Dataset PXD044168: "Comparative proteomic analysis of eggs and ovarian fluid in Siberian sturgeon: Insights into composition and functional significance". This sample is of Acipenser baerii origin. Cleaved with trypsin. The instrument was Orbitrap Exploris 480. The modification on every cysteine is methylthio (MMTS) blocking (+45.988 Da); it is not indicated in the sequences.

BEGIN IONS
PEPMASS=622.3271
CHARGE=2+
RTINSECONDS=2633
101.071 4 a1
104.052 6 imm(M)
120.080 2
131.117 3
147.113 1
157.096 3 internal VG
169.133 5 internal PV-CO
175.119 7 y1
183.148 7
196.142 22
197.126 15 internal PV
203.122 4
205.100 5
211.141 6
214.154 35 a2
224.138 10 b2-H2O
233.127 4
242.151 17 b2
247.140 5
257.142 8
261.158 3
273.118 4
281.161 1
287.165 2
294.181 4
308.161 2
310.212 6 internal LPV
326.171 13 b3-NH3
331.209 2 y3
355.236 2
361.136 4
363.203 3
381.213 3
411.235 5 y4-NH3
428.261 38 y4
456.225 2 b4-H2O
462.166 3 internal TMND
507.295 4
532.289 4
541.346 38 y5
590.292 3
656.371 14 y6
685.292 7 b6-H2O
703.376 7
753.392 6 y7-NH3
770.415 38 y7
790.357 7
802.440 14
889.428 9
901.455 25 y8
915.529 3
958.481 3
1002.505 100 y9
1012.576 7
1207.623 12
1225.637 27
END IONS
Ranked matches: {"QITMNDLPVGR": 0.99}
Formula: C52H90N16O17S | Calculated monoisotopic mass: 1242.6391 Da | Mass error: +0.5 ppm | Intensity explained: 67% | Cleavages seen: 8 of 10 | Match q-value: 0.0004 | Stretches of unproven order: Q1-I2, V9-G10